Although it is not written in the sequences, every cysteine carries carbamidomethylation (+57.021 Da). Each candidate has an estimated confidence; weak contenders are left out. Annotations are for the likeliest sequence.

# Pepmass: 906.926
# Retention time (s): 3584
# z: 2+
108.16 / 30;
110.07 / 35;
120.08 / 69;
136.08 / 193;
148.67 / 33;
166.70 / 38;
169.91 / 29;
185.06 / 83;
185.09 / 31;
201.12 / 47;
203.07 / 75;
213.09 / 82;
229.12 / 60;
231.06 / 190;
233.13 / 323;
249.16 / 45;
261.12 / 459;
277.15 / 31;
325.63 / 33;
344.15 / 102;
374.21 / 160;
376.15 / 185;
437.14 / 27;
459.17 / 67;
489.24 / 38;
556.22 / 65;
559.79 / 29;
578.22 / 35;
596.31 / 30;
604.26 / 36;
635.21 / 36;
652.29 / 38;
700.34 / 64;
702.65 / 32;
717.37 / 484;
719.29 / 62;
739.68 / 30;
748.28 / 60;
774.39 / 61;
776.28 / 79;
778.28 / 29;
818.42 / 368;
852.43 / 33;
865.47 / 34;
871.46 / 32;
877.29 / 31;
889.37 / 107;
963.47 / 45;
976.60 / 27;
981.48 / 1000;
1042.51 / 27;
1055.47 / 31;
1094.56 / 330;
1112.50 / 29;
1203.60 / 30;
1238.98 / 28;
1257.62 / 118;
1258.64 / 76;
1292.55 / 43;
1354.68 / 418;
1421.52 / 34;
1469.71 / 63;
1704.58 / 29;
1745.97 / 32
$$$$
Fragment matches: y7 = 717.37; y8 +T = 818.42; y9 +Y = 981.48; y10 +I = 1094.56; y11 +Y = 1257.62; y12 +P = 1354.68; y13 +D = 1469.71; b2 +DN[+0.9840] = 231.06; b3 +I = 344.15; b4 +D = 459.17; b5 +P = 556.22; b6 +Y = 719.29; y7-NH3 = 700.34; y9-H2O = 963.47; a2 = 203.07; internal DP-CO = 185.09; internal N[+0.9840]I-CO = 201.12; internal DP = 213.09; internal N[+0.9840]I = 229.12; internal PY-CO = 233.13; internal YI-CO = 249.16; internal PY = 261.12; internal YI = 277.15; internal PYI = 374.21; internal DPY = 376.15; internal IDPY = 489.24; immonium F = 120.08; immonium Y = 136.08
Leading candidate: DN[+0.9840]IDPYIYTPFGSGPR
ID confidence: 99%
Other contenders: none found
Formula: C83H117N19O27
Monoisotopic mass: 1811.8366 Da
Observed mass: 1811.837 Da

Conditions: Species of origin: Homo sapiens. Recorded for this sample: clinical group: histologically normal; time: adult; material: liver; extract: basic reversed-phase peptide fractionation; method: basic reversed-phase fractionation, LTQ Orbitrap Velos; fraction: 22. Proteolysis: trypsin. Spectra were acquired by HCD fragmentation.